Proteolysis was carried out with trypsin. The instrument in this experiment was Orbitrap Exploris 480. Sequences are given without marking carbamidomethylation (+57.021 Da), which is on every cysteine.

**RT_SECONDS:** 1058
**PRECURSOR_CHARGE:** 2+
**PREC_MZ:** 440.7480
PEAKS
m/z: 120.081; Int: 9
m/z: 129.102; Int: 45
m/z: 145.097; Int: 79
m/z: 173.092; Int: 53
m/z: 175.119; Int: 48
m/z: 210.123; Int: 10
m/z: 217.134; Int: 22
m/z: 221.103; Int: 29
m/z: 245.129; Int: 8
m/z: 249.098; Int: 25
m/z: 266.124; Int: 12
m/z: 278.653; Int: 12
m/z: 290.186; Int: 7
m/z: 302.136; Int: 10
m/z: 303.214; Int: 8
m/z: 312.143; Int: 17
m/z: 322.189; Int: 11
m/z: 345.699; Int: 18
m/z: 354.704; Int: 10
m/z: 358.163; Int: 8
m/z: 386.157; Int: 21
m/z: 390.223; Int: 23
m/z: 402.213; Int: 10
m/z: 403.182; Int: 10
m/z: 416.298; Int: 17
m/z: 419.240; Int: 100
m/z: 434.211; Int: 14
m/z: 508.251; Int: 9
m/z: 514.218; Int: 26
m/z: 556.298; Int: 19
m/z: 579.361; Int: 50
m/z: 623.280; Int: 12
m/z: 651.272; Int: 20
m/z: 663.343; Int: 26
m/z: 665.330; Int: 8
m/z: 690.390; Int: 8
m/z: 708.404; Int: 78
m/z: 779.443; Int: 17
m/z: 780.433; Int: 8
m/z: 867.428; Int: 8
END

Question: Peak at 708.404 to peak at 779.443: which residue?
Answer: Between the peaks lies a gap of 71.039, matching alanine (A), for which the residue mass is 71.037.

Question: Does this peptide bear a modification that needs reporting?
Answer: No, there is none to report.

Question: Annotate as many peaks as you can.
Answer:
- y1, 175.119
- y2, 303.214
- y3, 416.298
- y4, 579.361
- y4++, 290.186
- y5, 708.404
- y5++, 354.704
- y6, 779.443
- y6++, 390.223
- b2, 173.092
- b3, 302.136
- y5-H2O, 690.390
- y5-H2O++, 345.699
- a2, 145.097

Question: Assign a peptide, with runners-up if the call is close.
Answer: TAEYLKR
Certainty: 0.99